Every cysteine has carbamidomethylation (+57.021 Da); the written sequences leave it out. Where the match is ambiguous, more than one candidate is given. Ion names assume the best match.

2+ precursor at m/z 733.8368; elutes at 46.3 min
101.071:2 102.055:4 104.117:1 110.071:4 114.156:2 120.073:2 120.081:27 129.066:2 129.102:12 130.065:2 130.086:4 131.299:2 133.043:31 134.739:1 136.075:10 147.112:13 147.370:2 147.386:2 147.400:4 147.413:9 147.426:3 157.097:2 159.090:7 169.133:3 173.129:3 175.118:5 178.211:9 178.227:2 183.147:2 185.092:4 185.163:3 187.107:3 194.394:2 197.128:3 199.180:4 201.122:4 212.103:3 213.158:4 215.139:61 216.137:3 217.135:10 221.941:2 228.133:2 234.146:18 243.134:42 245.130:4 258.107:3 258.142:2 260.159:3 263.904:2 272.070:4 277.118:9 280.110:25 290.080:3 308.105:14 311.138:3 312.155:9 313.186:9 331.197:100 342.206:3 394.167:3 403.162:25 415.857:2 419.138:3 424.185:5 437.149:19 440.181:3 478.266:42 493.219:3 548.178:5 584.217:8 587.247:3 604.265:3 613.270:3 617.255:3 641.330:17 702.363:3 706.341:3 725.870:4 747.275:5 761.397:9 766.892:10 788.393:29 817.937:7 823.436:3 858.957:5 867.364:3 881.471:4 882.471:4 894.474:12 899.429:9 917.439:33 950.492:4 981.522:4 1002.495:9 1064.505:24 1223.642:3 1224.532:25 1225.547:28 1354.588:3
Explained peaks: 147.112 is y1 | 234.146 is y2 | 331.197 is y3 | 478.266 is y4 | 641.330 is y5 | 788.393 is y6 | 917.439 is y7 | 1064.505 is y8 | 1224.532 is y9 | 243.134 is b2 | 403.162 is b3 | 129.102 is y1-H2O | 130.086 is y1-NH3 | 216.137 is y2-H2O | 313.186 is y3-H2O | 899.429 is y7-H2O | 604.265 is y9-NH3^2 | 215.139 is a2 | 157.097 is internal-PS-CO | 185.092 is internal-PS | 217.135 is internal-FP-CO | 245.130 is internal-FP | 272.070 is internal-EC-H2O | 277.118 is internal-FE | 280.110 is internal-CF-CO | 290.080 is internal-EC | 308.105 is internal-CF | 311.138 is internal-FY | 419.138 is internal-ECF-H2O | 424.185 is internal-FEF | 437.149 is internal-ECF | 440.181 is internal-EFY | 584.217 is internal-CFEF | 587.247 is internal-FEFY | 102.055 is immonium E | 120.081 is immonium F | 133.043 is immonium C(cam) | 136.075 is immonium Y | 1225.547 is y9 iso1
Best hit: LECFEFYFPSK - 0.99
Formula: C71H95N13O19S; Precursor error: +0.2 ppm; Bonds covered: 9 of 10; Observed mass: 1465.659 Da; Cleavage: one end was not made by the enzyme

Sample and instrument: Recorded for this sample: run type: standard; material: synthetic tryptic peptide pool. Spectra from Orbitrap Fusion ETD, fragmentation method HCD. No biological sample was used; the peptides were synthesised.